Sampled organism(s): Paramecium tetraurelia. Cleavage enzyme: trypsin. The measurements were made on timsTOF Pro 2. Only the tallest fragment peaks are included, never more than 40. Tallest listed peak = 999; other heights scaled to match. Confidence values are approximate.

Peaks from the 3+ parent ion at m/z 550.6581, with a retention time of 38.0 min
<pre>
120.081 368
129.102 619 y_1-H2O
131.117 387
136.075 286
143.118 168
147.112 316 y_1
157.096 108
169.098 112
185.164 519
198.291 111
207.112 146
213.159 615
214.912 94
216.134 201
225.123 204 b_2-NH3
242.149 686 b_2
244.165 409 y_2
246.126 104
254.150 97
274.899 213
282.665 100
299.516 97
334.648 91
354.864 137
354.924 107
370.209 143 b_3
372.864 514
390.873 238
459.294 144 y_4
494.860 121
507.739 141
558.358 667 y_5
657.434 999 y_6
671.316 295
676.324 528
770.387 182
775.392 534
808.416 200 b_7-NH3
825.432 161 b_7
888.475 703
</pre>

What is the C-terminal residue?
It is lysine (K).

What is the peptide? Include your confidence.
IQQLIDNPAVVSKPK (prob. 0.99)

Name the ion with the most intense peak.
Assignment for m/z 657.434: y_6, i.e. the last 6 residues (VVSKPK), charge 1+.